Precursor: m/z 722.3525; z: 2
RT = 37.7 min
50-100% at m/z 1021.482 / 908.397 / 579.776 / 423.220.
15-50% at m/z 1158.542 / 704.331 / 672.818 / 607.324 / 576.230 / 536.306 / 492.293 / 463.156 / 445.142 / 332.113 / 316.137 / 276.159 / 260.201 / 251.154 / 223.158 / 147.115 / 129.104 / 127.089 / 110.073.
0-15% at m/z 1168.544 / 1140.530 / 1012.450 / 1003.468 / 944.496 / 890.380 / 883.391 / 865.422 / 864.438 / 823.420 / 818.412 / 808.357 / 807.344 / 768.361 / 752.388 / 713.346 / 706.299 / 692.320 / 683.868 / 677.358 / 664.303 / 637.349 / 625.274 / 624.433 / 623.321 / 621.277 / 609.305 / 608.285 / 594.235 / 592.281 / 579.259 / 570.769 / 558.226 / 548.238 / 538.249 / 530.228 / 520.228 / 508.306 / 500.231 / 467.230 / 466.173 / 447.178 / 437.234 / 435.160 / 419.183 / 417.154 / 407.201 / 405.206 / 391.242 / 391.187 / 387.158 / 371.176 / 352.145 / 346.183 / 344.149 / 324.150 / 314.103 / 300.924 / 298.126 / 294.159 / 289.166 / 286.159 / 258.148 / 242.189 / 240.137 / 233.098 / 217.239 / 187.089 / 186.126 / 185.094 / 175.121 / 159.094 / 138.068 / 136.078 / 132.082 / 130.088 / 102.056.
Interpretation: VWHITDATEDEK
Posterior probability: 99%
Lower-ranked matches: nothing close
PTMs: none | Share of listed intensity explained: 57% | Residues the ladder does not order: none
Annotated peaks: imm. E (102.056); imm. H (110.073); y1-18 (129.104); y1-17 (130.088); y1 (147.115); imm. W (159.094); int HI-28 (223.158); int HI (251.154); y2-18 (258.148); y2 (276.159); b2 (286.159); int WH (324.150); y3 (391.187); b3-18 (405.206); b3 (423.220); int WHI (437.234); int HITD (467.230); a4 (508.306); y4 (520.228); b4 (536.306); y10-18^2 (570.769); y10^2 (579.776); y5 (621.277); b5 (637.349); y11-17^2 (664.303); y11^2 (672.818); y6 (692.320); precursor-18^2 (713.346); b6 (752.388); y7 (807.344); b7 (823.420); y8-18 (890.380); y8 (908.397); y9-18 (1003.468); y9 (1021.482); y10-18 (1140.530); y10 (1158.542); b10 (1168.544)

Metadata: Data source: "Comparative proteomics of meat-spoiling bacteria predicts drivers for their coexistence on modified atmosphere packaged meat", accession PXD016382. Recorded for this sample: material: bacterial cells; medium: meat simulation medium; time: exponential growth phase. The digestion used trypsin. Acquisition details: instrument Q Exactive HF-X, fragmentation HCD.